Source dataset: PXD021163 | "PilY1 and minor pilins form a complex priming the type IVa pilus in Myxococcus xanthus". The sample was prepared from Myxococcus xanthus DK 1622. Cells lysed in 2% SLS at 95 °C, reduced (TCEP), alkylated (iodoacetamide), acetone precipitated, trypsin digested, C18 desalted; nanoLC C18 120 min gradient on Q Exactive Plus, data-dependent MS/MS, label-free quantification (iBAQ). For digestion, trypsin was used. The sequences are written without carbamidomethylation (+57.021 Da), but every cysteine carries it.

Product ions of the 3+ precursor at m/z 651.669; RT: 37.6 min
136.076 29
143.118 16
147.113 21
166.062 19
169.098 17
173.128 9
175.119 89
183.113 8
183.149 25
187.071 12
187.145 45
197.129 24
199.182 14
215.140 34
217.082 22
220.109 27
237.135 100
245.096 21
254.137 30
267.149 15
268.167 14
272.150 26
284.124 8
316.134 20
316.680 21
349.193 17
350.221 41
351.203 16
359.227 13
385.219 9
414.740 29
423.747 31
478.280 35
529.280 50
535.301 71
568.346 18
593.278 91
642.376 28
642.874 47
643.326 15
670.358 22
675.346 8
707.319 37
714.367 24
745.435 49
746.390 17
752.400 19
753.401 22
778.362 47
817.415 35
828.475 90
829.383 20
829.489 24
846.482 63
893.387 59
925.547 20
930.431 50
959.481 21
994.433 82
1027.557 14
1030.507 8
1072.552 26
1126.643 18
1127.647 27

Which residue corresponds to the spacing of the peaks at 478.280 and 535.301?
A gap of 57.021 fits glycine (G), residue mass 57.021.

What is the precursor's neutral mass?
(m/z − 1.00728) × 3 = 1951.985 Da.

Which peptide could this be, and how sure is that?
VHIQGPLTLTDANPM(ox)AMK - 0.85 / VHIQGPLTLTDANPMAM(ox)K - 0.15
The fragments leave the site open.

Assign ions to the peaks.
* 237.135 = b2
* 593.278 = y5
* 828.475 = b8-18
* 994.433 = y9
* 535.301 = b5
* 846.482 = b8
* 893.387 = y8
* 529.280 = y5-64
* 930.431 = y9-64
* 745.435 = b7
* 778.362 = y7
* 187.145 = int LT-28
* 350.221 = b3
* 707.319 = y6
* 478.280 = b4
* 215.140 = int LT
* 423.747 = b8^2
* 414.740 = b8-18^2
* 197.129 = int LT-18
* 714.367 = y7-64
* 217.082 = int TD
* 316.680 = b6^2
* 245.096 = int PM(ox)
* 147.113 = y1
* 316.134 = int PM(ox)A
* 349.193 = y3
* 643.326 = y6-64
* 268.167 = int GPL
* 187.071 = int DA

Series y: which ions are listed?
y1, y3, y5, y6, y7, y8 and y9.

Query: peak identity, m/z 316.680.
m/z 316.680 is labelled b6^2, which refers to the first 6 residues (VHIQGP), charge 2+.